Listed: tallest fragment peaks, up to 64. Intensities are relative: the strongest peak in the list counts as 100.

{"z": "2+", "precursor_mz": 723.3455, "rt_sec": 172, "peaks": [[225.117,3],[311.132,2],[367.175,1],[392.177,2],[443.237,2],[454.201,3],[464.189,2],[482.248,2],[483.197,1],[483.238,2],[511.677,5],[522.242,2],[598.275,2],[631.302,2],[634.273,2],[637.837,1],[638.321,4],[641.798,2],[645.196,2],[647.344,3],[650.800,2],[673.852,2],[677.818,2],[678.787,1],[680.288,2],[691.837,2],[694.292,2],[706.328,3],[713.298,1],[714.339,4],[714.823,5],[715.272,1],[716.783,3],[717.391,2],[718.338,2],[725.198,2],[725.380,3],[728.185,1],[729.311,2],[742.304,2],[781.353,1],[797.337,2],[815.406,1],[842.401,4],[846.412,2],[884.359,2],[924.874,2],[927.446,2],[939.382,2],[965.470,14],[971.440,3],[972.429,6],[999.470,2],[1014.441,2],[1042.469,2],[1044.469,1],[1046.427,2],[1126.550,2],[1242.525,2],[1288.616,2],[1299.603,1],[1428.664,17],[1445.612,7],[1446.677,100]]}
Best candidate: (cam)-QREEEIEAQEK, long shot, 30% or QRE(cam)EEIEAQEK, long shot, 5%
The doubt is over which residue is modified.
Precursor neutral mass: 1444.676 Da
Peak assignments (first sequence): 717.391 (y6); 846.412 (y7); 729.311 (b5); 842.401 (b6); 971.440 (b7); 1042.469 (b8); 1299.603 (b10); 454.201 (b3-NH3); 443.237 (a3); 714.339 (parent-H2O++); 714.823 (parent-NH3++)

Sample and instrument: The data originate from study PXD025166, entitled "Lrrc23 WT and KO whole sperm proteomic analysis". The sample under study is from Mus musculus. Sample details: material: sperm; genotype: wild type; extract: urea lysate, trypsin digest. Proteolytic enzyme: trypsin. Data were collected on timsTOF Pro.